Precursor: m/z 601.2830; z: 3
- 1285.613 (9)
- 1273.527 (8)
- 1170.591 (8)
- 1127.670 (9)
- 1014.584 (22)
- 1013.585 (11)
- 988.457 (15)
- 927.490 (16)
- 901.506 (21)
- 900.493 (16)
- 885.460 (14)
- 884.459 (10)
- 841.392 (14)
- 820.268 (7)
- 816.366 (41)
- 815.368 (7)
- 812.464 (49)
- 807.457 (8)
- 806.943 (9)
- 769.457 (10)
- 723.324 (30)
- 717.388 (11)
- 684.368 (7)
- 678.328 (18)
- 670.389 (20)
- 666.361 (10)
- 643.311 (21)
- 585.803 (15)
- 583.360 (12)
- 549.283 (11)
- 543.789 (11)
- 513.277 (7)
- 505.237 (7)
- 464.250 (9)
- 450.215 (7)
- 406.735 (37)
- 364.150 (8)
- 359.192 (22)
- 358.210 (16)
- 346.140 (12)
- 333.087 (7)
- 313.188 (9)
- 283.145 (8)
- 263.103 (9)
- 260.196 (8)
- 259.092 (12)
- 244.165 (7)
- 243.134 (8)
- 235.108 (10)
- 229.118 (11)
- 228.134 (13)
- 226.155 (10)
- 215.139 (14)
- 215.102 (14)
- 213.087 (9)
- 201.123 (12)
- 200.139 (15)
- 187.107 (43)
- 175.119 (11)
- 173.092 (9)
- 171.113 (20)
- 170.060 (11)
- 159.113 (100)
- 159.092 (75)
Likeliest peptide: AVWC(cam)DGWDPTRVPDK (firm)
Chemical formula: C80H116N22O24S
Explained intensity: 37%
Bonds covered: 8 of 14
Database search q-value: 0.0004
Precursor neutral mass: 1800.827 Da
Residues the ladder does not order: A1-V2, G6-W7, T10-V12, P13-K15
Ions assigned:
imm. W: 159.09
y7: 812.46
y13^2: 816.37
y7^2: 406.74
y12^2: 723.32
y3: 359.19
y11^2: 643.31
b2: 171.11
y6^2: 358.21
y8: 927.49
y10^2: 585.80
int. PTRVPD: 666.36
y8^2: 464.25
y11: 1285.61
y10: 1170.59
int. C(cam)DG: 333.09

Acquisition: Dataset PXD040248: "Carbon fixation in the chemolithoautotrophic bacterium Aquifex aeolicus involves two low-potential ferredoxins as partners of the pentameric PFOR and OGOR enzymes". Material from Aquifex aeolicus was analysed. The sample: strain: VF5; material: cells; medium: SME mineral medium with thiosulfate under H2/CO2; time: late exponential phase; extract: total protein extract (5% SDS), S-Trap digestion. Protease used: trypsin. MS/MS on Q Exactive, fragmentation by HCD.